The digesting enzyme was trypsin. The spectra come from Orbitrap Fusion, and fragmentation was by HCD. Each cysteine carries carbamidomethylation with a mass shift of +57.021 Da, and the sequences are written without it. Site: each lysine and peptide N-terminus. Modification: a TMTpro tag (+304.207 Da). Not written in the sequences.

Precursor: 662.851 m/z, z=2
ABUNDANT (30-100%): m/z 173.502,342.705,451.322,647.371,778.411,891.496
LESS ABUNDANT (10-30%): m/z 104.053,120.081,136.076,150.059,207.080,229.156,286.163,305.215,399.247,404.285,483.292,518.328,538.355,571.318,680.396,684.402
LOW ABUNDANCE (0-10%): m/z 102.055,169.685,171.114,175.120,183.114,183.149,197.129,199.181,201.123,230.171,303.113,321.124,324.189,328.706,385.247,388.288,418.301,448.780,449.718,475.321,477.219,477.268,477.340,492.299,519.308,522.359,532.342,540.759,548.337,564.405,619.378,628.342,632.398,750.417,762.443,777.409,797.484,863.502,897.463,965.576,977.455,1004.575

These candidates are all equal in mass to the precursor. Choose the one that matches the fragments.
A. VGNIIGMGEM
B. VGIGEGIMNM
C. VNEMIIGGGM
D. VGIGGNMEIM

C; VNEMIIGGGM. Matched b and y ions stand at 2 for A, 2 for B, 9 for C and 2 for D.

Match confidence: very strong
Annotation: 102.055: Imm-E, 104.053: Imm-M, 150.059: y1, 207.080: y2, 303.113: y4-18, 305.215: tag ion, 321.124: y4, 404.285: b1, 518.328: b2, 619.378: a3, 647.371: b3, 750.417: a4, 778.411: b4, 863.502: a5, 891.496: b5, 1004.575: b6